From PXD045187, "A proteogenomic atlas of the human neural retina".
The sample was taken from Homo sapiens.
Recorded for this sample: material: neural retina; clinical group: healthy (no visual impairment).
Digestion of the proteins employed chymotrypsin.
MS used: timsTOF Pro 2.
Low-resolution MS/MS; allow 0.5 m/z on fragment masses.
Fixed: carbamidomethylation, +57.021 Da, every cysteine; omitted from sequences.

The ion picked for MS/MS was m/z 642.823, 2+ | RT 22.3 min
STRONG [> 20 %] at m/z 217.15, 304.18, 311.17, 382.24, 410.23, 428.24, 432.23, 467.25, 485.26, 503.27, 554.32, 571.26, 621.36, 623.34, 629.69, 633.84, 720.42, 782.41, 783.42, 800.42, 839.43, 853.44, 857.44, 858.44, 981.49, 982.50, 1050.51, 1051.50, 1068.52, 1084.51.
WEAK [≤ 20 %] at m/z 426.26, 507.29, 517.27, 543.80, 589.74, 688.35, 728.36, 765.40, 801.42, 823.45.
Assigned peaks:
217.15	y2
304.18	y3
432.23	y4
503.27	y5
800.42	y8
857.44	y9
428.24	b5
485.26	b6
782.41	b9
853.44	b10
981.49	b11
1068.52	b12
783.42	y8-NH3
311.17	b4-H2O
410.23	b5-H2O
467.25	b6-H2O
1050.51	b12-H2O
554.32	a7
633.84	precursor-H2O++
858.44	y9 isotope
First choice: SGPSVGPSLAQSPT
Confidence: high, 90%
Formula: C54H89N15O21
Calculated mass: 1283.6357 Da
Matched intensity: 64%
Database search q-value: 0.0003
From protein: Cone-rod homeobox protein (CRX, O43186)
Order not shown by the fragments: S1-V5, P7-L9, P13-T14